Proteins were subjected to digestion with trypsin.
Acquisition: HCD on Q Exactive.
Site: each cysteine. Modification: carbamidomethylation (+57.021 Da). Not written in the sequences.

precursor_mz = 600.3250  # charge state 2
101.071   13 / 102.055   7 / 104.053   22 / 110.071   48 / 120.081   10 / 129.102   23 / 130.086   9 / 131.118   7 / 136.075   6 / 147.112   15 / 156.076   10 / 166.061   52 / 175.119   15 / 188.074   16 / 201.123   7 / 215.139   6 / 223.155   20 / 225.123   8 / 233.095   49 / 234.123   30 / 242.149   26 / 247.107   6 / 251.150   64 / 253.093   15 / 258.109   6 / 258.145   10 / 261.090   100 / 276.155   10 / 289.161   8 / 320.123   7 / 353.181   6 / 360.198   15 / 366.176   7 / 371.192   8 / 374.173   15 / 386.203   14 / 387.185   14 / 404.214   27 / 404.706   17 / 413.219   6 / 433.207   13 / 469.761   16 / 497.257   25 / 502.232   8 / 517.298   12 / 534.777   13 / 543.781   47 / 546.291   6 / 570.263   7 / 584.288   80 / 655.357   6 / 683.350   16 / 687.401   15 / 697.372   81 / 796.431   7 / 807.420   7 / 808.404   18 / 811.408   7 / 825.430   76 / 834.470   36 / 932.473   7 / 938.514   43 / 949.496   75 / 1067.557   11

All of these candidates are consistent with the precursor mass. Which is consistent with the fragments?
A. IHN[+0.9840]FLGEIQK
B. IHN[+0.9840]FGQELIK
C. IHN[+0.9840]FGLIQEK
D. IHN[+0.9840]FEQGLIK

IHN[+0.9840]FGLIQEK, listed as C.

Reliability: high, 99%
Ion assignments:
101.071 immonium Q
102.055 immonium E
110.071 immonium H
120.081 immonium F
129.102 y1-H2O
130.086 y1-NH3
147.112 y1
223.155 a2
251.150 b2
258.145 y2-H2O
276.155 y2
320.123 int N[+0.9840]FG
353.181 int IQE-H2O
366.176 b3
371.192 int IQE
386.203 y3-H2O
387.185 y3-NH3
404.214 y3
433.207 int N[+0.9840]FGL
517.298 y4
534.777 y9-H2O²⁺
543.781 y9²⁺
570.263 b5
655.357 a6
683.350 b6
687.401 y6
796.431 b7
834.470 y7
932.473 y8-NH3
949.496 y8